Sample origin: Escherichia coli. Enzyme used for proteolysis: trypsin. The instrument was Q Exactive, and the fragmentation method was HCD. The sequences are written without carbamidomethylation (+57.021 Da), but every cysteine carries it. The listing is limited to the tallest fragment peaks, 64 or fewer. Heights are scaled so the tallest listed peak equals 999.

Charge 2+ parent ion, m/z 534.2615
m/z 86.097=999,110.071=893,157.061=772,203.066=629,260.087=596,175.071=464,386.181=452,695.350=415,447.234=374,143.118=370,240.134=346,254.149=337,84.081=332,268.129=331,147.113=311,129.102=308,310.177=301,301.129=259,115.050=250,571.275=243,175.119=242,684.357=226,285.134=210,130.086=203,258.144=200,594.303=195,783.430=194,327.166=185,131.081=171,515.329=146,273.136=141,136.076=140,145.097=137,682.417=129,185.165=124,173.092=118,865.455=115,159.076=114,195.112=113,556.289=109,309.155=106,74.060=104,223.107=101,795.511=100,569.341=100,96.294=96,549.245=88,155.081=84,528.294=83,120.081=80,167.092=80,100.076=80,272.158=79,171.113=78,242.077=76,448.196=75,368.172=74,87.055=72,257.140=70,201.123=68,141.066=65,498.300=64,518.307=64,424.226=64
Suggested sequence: SDGLTFHYK
Match confidence: secure, 99%
Other candidates: nothing close
Modifications: none; Calculated mass: 1066.5084 Da; Explained intensity: 59%; Backbone bonds with an ion: 7 of 8; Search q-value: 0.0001; Organism: Escherichia coli; Precursor neutral mass: 1066.508 Da
Ion assignments:
74.060  imm T
84.081  imm K-NH3
86.097  imm L/I
110.071  imm H
120.081  imm F
129.102  y1-H2O
130.086  y1-NH3
136.076  imm Y
143.118  internal GL-CO
147.113  y1
171.113  internal GL
175.071  a2
203.066  b2
242.077  b3-H2O
257.140  internal FH-CO
260.087  b3
273.136  internal HY-CO
285.134  internal FH
301.129  internal HY
310.177  y2
368.172  internal TFH-H2O
386.181  internal TFH
424.226  y7-H2O(2+)
447.234  y3
448.196  internal FHY
549.245  internal TFHY
594.303  y4
695.350  y5
865.455  y7
Looks chimeric with: ATVILAHTIK (2+), giving b2 173.092, b3 272.158, y4 498.300, y5 569.341, y7 795.511